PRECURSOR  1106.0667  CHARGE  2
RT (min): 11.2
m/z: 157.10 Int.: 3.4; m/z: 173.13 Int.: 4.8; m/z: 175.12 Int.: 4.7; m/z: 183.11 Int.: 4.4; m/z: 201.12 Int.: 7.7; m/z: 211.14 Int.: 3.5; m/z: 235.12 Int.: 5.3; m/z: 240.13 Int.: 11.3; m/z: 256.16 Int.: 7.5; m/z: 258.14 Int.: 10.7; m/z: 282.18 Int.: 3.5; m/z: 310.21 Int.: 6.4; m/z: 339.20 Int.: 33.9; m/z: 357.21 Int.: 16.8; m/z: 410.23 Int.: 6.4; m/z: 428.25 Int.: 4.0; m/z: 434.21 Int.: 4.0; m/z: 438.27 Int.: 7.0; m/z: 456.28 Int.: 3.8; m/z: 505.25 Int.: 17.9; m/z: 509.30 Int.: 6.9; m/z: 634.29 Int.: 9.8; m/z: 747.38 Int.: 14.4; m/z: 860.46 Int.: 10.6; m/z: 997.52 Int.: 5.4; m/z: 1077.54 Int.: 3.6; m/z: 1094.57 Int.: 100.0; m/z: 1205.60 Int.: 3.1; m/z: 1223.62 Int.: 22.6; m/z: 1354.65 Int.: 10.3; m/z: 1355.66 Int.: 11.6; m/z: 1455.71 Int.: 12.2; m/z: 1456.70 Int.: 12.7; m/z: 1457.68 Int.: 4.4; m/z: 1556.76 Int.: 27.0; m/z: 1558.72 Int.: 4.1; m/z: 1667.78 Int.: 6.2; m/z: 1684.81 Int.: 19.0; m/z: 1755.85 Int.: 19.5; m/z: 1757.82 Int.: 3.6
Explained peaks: 175.12 [y1], 434.21 [y3], 505.25 [y4], 634.29 [y5], 747.38 [y6], 860.46 [y7], 997.52 [y8], 1094.57 [y9], 1223.62 [y10], 1354.65 [y11], 1455.71 [y12], 1556.76 [y13], 1684.81 [y14], 1755.85 [y15], 157.10 [b2], 256.16 [b3], 357.21 [b4], 456.28 [b5], 1077.54 [y9-NH3], 1205.60 [y10-H2O], 1667.78 [y14-NH3], 339.20 [b4-H2O], 438.27 [b5-H2O], 509.30 [b6-H2O], 173.13 [VT-CO internal], 183.11 [VT-H2O internal], 201.12 [VT internal], 235.12 [PH internal], 240.13 [GVT-H2O internal], 258.14 [GVT internal]
Peptide: VGVTVAQTTMEPHLLEAC[Carbamidomethyl]VR, probability 99%
Mods: carbamidomethylation on C18; Molecular formula: C94H159N27O30S2; Precursor error: +0.0 ppm; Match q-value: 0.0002; Observed mass: 2210.119 Da

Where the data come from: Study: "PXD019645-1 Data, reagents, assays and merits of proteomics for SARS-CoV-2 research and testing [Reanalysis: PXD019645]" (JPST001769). Enzyme used for proteolysis: trypsin. Instrument | Orbitrap Fusion Lumos.